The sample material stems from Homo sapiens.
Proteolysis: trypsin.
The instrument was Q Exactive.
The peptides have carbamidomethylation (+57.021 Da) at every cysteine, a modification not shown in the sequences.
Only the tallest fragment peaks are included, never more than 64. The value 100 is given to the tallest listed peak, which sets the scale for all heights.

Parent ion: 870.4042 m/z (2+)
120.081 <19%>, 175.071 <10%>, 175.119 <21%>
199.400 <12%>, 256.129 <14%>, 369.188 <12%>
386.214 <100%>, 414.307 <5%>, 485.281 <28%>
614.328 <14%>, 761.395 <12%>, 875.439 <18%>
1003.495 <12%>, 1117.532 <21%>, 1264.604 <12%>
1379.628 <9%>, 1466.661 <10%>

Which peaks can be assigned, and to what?
386.214 = y3 | 485.281 = y4 | 175.119 = y1 | 1117.532 = y9 | 120.081 = immonium F | 875.439 = y7 | 256.129 = b3-H2O | 614.328 = y5 | 1264.604 = y10 | 1003.495 = y8 | 761.395 = y6 | 369.188 = y3-NH3 | 1466.661 = y12 | 175.071 = b2 | 1379.628 = y11

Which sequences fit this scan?
SSVSDFNQNFEVPNR
Match confidence: 99%
Other candidates: none in contention

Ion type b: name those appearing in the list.
b2.

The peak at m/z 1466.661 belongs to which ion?
The signal at m/z 1466.661 is annotated y12: the last 12 residues (SDFNQNFEVPNR), charge 1+.